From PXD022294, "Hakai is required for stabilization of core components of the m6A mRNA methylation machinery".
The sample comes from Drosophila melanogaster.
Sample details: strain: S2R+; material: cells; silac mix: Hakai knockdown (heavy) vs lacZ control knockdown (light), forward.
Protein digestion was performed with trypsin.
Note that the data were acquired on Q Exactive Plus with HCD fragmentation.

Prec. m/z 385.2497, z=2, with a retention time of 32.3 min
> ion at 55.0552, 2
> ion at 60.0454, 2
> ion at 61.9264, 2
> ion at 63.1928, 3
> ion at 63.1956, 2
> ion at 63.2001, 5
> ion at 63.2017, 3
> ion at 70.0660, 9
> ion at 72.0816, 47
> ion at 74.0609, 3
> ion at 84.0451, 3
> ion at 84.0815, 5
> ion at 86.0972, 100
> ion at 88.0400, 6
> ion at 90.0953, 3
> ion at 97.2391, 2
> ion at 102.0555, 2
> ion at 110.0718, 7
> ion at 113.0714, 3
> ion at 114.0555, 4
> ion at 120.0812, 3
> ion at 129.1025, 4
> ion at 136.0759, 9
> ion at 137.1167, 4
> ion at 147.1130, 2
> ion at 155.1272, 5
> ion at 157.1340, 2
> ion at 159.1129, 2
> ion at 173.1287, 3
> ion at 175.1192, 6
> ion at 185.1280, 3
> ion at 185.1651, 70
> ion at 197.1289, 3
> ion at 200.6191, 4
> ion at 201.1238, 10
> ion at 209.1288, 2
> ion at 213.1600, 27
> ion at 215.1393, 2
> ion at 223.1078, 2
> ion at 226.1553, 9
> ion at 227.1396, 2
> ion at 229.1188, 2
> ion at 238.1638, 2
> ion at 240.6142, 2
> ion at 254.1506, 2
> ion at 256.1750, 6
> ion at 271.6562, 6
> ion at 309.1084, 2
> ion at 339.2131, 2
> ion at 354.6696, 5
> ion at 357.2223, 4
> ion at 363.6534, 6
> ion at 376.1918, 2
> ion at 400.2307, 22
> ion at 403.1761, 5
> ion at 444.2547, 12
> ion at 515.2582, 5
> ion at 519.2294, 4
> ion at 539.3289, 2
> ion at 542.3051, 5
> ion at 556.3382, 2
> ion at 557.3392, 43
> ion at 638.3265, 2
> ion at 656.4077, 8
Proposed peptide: LVISTTK[+8.0142]
How sure: 99%
Modifications: a heavy SILAC label on K7
Elemental formula: C28[13C]6H64N6[15N]2O11
Theoretical neutral mass: 768.4837 Da
Precursor mass error: +1.5 ppm
Backbone bonds with an ion: 6 of 6
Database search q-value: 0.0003
Stretches of unproven order: none
Fragment assignments: 60.0454 immonium S | 72.0816 immonium V | 74.0609 immonium T | 86.0972 immonium L/I | 137.1167 y1-H2O | 155.1272 y1 | 173.1287 internal IS-CO | 185.1651 a2 | 201.1238 internal IS | 213.1600 b2 | 238.1638 y2-H2O | 256.1750 y2 | 339.2131 y3-H2O | 357.2223 y3 | 444.2547 y4 | 539.3289 y5-H2O | 557.3392 y5 | 656.4077 y6